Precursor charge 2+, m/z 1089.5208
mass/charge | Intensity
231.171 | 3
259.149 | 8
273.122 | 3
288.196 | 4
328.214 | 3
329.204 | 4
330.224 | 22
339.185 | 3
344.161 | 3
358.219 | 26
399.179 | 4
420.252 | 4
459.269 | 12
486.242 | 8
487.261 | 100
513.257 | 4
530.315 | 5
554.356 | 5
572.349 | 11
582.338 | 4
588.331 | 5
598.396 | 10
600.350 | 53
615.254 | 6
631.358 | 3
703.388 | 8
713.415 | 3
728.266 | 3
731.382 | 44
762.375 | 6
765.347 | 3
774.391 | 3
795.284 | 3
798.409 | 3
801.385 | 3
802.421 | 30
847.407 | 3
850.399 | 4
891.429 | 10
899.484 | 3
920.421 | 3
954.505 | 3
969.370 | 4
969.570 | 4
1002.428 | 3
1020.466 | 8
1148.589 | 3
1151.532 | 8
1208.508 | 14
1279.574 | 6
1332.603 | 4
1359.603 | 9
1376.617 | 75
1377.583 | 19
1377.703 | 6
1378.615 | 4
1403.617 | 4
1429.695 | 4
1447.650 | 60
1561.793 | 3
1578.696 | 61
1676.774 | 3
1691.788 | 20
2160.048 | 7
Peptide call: (itraq4)-GGVEIMAPAGMEEMTNQLR - 0.99
Calculated monoisotopic mass: 2177.0401 Da
Precursor error: -6.0 ppm
Backbone bonds with an ion: 13 of 18
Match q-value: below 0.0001
Protein match: ATP-dependent protease ATPase subunit HslU (hslU, B5ENS6)
Residues: 178-196
Taxon: Acidithiobacillus ferrooxidans
Precursor neutral mass: 2177.027 Da
Residues the ladder does not order: G1-G2, A9-G10, T15-Q17, L18-R19
Ions assigned:
487.26 b4
1376.62 y12
1578.70 y14
1447.65 y13
600.35 b5
731.38 b6
802.42 b7
358.22 b3
330.22 a3
1691.79 y15
459.27 a4
572.35 a5
891.43 y7
1359.60 y12-NH3
703.39 a6
259.15 b2
1020.47 y8
1151.53 y9
762.38 y6
1279.57 y11
288.20 y2
582.34 b5-H2O
899.48 b8
631.36 y5

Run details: In terms of species, the sample is from Acidithiobacillus ferrooxidans ATCC 53993. The study asks how the biomining acidophile Acidithiobacillus ferrooxidans ATCC 53993 copes with high cadmium concentrations. Cells grown without cadmium, cells adapted to 100 mM CdSO4 and cells given a 60 min shock in 75 mM CdSO4 were compared by iTRAQ 4-plex quantitative proteomics. The three labelled samples were pooled into one mix, which was injected three times as technical replicates. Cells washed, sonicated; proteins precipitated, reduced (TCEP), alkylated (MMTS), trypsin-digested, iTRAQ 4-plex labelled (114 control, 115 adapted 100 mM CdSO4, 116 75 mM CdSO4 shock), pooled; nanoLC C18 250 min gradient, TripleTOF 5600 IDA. Sample details: strain: ATCC 53993; material: cells; itraq mix: control (114), adapted to 100 mM CdSO4 (115), 60 min shock in 75 mM CdSO4 (116). Cleavage enzyme: trypsin. The spectra were recorded on TripleTOF 5600.